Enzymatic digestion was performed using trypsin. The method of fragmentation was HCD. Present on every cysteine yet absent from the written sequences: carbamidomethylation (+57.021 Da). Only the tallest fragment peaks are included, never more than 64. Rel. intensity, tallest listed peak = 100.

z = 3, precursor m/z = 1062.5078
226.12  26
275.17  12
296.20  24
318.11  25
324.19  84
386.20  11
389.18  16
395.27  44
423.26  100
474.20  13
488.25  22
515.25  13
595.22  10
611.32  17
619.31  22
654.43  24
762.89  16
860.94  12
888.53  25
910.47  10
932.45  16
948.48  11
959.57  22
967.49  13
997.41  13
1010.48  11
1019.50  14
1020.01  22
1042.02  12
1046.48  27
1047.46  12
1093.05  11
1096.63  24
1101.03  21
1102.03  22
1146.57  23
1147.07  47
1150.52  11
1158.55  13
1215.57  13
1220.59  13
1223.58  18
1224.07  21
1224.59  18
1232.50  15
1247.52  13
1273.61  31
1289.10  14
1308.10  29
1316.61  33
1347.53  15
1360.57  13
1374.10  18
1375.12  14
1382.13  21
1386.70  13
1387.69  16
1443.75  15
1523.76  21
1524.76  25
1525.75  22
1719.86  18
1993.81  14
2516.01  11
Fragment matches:
y2 +QK 275.17
y5 +SQE 619.31
y8 +GQQ 932.45
y9 +N 1046.48
y11 +NI 1273.61
y12 +I 1386.70
y13 +H 1523.76
y18(2+) 1019.50
y19(2+) +Y 1101.03
y21(2+) +MN 1223.58
y23(2+) +GE 1316.61
y24(2+) +M 1382.13
b3 +[-17.0265]-QLV 324.19
b4 +V 423.26
b6 +MG 611.32
y3-18 386.20
y4-17 515.25
y15-18 1719.86
y15-17(2+) 860.94
y18-18(2+) 1010.48
y23-17(2+) 1308.10
a3 296.20
a4 395.27
internal MGE 318.11
y12 isotope 1387.69
y13 isotope 1524.76
Putative IDs:
1. [-17.0265]-QLVVMGEMNYGENTIHININGQQSQEQK (prob. 0.99)
Modifications: cyclisation to pyroglutamate on the N-terminus
Chemical formula: C134H213N39O47S2
Calculated mass: 3184.4917 Da
Precursor error: +3.1 ppm
Share of listed intensity explained: 51%
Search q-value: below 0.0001
Neutral mass: 3184.502 Da
Residues the ladder does not order: Q1-V3, M8-N9, G11-I15, N18-I19, G21-Q23, S24-E26, Q27-K28